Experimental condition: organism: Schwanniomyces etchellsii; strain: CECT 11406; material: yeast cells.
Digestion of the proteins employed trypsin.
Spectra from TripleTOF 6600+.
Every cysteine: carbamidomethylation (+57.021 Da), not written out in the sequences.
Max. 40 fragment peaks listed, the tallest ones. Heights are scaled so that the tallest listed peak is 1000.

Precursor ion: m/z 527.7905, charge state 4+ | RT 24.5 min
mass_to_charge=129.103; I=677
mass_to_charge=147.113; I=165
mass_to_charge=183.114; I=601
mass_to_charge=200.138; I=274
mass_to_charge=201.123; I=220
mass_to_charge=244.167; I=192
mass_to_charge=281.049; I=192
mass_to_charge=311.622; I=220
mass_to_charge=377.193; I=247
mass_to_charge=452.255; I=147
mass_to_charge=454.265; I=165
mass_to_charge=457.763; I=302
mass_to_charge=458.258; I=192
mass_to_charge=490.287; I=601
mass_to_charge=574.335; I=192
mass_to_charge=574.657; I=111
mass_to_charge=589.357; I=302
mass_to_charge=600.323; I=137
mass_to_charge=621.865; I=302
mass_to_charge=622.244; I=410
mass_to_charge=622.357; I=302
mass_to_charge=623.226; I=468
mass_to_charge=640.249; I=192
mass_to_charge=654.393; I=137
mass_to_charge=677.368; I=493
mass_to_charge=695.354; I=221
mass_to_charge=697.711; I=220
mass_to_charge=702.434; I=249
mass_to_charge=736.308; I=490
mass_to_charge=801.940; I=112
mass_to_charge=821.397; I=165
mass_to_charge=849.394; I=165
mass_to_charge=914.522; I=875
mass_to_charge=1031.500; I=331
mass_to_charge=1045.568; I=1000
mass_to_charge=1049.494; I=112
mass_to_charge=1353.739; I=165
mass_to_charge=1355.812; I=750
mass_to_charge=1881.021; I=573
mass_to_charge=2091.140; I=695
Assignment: QVCDHILSLKPDLVLTEK
Confidence: 99%
Formula: C93H158N24O29S | Monoisotopic mass: 2107.1347 Da | Mass error: -0.9 ppm | Backbone bonds with an ion: 10 of 17 | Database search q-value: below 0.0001 | Measured neutral mass: 2107.133 Da
Ion assignments: 129.103 -> y(1)-H2O, 147.113 -> y(1), 183.114 -> internal LS-H2O, 200.138 -> a(2), 201.123 -> internal LS, 311.622 -> b(5)-H2O^2, 454.265 -> internal LKPD, 457.763 -> y(8)^2, 490.287 -> y(4), 574.335 -> y(15)^3, 589.357 -> y(5), 621.865 -> y(11)^2, 622.244 -> b(5)-H2O, 623.226 -> b(5)-NH3, 640.249 -> b(5), 695.354 -> b(12)-NH3^2, 702.434 -> y(6), 736.308 -> b(6)-NH3, 849.394 -> b(7)-NH3, 914.522 -> y(8), 1049.494 -> b(9)-NH3, 1355.812 -> y(12), 1881.021 -> y(16)